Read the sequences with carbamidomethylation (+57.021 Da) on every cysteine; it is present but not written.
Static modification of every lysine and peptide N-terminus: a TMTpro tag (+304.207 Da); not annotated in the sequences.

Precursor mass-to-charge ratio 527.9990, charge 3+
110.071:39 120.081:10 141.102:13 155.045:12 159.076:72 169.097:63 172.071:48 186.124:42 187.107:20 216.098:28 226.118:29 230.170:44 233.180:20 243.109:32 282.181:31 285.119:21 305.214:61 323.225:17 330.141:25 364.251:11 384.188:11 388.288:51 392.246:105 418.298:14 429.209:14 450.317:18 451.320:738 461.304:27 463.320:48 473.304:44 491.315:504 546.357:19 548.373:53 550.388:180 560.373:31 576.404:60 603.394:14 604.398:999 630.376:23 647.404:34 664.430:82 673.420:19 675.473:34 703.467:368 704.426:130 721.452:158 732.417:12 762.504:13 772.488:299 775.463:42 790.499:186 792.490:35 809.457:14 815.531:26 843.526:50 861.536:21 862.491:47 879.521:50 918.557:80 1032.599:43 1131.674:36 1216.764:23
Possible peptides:
- SVLVSAGNVK | 0.99
Modified residues: only the fixed ones | Elemental formula: C58[13C]14H126N14[15N]4O20 | Error: +0.3 ppm | Explained intensity: 88% | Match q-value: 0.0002 | Measured neutral mass: 1580.975 Da | Residues whose order the peaks leave open: none
Explained peaks: int(SA) 159.076; int(VS-H2O) 169.097; int(GN) 172.071; int(VS) 187.107; int(SAG) 216.098; int(AGN) 243.109; intact tag 305.214; int(SAGN) 330.141; a1 364.251; b1 392.246; y1 451.320; a2 463.320; b2-H2O 473.304; b2 491.315; y2 550.388; a3 576.404; b3 604.398; y3-NH3 647.404; y3 664.430; a4 675.473; b4 703.467; y4-NH3 704.426; y4 721.452; a5 762.504; b5-H2O 772.488; y5-NH3 775.463; b5 790.499; y5 792.490; b6-H2O 843.526; b6 861.536; y6-NH3 862.491; y6 879.521; b7 918.557; b8 1032.599; b9 1131.674

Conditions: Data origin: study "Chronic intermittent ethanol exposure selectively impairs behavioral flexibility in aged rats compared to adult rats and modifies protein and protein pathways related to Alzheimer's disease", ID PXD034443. organism=Rattus norvegicus. Recorded for this sample: material: hippocampus; time: young adult (8 weeks old at start); tmt mix: ethanol gavage and water gavage rats; fraction: 14. Enzyme: trypsin. Instrument | Q Exactive HF.